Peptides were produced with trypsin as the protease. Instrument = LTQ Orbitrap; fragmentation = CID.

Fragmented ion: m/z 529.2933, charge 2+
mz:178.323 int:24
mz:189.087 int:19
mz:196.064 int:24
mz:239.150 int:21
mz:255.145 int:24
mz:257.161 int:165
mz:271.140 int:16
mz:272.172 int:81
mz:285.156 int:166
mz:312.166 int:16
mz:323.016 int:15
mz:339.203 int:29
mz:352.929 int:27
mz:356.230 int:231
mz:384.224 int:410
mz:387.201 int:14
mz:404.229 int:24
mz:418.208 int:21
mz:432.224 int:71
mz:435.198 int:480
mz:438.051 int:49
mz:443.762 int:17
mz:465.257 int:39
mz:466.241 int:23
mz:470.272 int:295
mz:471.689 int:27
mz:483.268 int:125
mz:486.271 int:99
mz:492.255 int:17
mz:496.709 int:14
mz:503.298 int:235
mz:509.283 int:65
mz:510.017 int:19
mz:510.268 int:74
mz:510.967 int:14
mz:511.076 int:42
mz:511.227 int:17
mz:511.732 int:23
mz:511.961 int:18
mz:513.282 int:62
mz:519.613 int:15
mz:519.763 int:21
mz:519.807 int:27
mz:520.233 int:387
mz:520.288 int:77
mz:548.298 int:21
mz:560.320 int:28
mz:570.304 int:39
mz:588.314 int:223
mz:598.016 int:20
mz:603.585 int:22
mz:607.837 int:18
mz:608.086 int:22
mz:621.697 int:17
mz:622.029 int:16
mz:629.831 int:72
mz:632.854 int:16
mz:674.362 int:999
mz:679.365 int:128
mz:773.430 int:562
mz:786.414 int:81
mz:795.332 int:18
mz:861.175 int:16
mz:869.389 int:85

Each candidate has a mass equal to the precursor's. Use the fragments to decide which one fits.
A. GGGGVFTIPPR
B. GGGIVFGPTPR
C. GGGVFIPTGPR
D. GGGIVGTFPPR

Answer: B

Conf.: 99%
Fragment ions:
255.145	y2-NH3
257.161	a4
272.172	y2
285.156	b4
356.230	a5
384.224	b5
443.762	y8++
470.272	y4
509.283	y5-H2O
510.268	y5-NH3
513.282	b6-H2O
520.288	prec-H2O++
560.320	a7
570.304	b7-H2O
588.314	b7
674.362	y6
773.430	y7
786.414	b9